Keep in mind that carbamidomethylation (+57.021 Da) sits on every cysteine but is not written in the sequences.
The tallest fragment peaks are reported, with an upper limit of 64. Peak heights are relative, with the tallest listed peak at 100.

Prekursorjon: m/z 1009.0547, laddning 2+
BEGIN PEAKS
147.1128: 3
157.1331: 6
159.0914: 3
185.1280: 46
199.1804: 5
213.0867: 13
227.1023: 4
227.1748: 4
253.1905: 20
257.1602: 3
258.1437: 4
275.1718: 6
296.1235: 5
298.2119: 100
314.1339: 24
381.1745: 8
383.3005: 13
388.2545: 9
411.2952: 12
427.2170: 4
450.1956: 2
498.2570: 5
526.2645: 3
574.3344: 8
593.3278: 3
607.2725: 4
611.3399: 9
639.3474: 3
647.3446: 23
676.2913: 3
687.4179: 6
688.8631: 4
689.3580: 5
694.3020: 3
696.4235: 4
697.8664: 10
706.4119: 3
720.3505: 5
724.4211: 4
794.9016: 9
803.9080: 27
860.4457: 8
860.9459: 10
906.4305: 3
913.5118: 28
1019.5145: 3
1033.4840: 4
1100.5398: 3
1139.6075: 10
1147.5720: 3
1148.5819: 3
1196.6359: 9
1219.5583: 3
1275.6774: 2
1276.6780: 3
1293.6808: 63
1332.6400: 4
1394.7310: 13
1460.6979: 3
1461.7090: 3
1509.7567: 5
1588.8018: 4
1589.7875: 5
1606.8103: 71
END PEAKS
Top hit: LALLPDTPGPEPELWLQK, probability 0.99
Modifications: none
Chemical formula: C95H149N21O27
Intensity explained: 88%
Backbone bonds with an ion: 14 of 17
Organism: Homo sapiens
Precursor neutral mass: 2016.095 Da
Residues the ladder does not order: L1-A2, P10-E11, P12-E13
Ion assignments:
ion	m/z
y1	147.1128
a2	157.1331
imm(W)	159.0914
b2	185.1280
int(LL-CO)	199.1804
int(PD)	213.0867
int(PE)	227.1023
int(LL)	227.1748
y2-H2O	257.1602
y2-NH3	258.1437
y2	275.1718
int(PDT-H2O)	296.1235
b3	298.2119
int(PDT)	314.1339
int(PGPE)	381.1745
a4	383.3005
y3	388.2545
b4	411.2952
int(LPDT)	427.2170
int(PELW)	526.2645
y4	574.3344
int(PGPEPE)	607.2725
int(PELWL)	639.3474
y11++	647.3446
y5	687.4179
y12-H2O++	688.8631
y12-NH3++	689.3580
a7	696.4235
y12++	697.8664
b7-H2O	706.4119
b7	724.4211
y14-H2O++	794.9016
y14++	803.9080
y15++	860.4457
y15++ isotope	860.9459
y7	913.5118
y9	1139.6075
y10	1196.6359
y11-H2O	1275.6774
y11-H2O isotope	1276.6780
y11	1293.6808
y12	1394.7310
y13	1509.7567
y14-H2O	1588.8018
y14-NH3	1589.7875
y14	1606.8103

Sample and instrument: The origin of the sample is Homo sapiens. Experimental condition: strain: K562; treatment: none (nuclear proteome); extract: nuclear extract, FASP digest; method: label-free, SAX fractionation; fraction: SAX pH 3. Fragmented by HCD.